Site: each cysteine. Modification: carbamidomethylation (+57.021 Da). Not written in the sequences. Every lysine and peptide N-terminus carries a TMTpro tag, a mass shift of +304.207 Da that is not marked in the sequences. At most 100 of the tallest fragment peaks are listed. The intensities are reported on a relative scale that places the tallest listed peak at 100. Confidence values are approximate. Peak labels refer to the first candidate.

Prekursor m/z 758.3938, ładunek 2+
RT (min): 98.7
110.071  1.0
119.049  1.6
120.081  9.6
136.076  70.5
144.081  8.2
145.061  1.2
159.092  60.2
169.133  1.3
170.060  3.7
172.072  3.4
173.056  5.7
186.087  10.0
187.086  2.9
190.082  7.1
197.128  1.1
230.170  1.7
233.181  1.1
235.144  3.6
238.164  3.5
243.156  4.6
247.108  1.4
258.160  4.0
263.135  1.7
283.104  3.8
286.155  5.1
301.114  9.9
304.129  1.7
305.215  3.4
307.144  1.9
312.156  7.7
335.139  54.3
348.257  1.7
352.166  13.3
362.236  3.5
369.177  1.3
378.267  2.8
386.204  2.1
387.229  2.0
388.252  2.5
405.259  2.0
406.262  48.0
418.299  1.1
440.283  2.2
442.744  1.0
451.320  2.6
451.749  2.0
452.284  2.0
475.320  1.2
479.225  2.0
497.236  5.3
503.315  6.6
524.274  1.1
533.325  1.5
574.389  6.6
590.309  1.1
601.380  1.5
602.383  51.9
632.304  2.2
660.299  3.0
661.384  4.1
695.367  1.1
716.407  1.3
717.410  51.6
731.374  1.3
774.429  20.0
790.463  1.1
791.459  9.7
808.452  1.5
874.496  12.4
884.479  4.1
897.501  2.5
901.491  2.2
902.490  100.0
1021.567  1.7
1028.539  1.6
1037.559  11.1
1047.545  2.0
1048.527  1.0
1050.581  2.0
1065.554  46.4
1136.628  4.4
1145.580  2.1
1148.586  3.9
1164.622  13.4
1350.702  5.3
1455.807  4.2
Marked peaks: y2 352.166; b1 406.262; b2 503.315; b3 602.383; b4 717.410; b5 774.429; b6 902.490; b7 1065.554; b8 1164.622; b9 1350.702; b6-H2O 884.479; b7-H2O 1047.545; b7-NH3 1048.527; a1 378.267; a2 475.320; a3 574.389; a6 874.496; a7 1037.559; a8 1136.628; DG-CO internal 145.061; PV-CO internal 169.133; DG internal 173.056; GQ internal 186.087; PV internal 197.128; VW-CO internal 258.160; VW internal 286.155; DGQ internal 301.114; PVD internal 312.156; PVDG internal 369.177; PVDGQ internal 497.236; PVDGQY internal 660.299; F immonium 120.081; Y immonium 136.076; W immonium 159.092; cleaved tag 305.215
Potential peptides:
  TPVDGQYVWF: 0.99
Explained intensity: 77%
Cleavages seen: 9 of 9
Species: Rattus norvegicus
Observed mass: 1514.773 Da
Termini: one end was not made by the enzyme

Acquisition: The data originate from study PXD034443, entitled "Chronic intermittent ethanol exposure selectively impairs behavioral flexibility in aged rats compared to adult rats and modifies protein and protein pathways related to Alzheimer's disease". The sample originates from Rattus norvegicus. The sample: material: hippocampus; time: aged (70 weeks old at start); tmt mix: ethanol gavage and water gavage rats; fraction: 3. The protease here was trypsin. Acquisition was done on Q Exactive HF.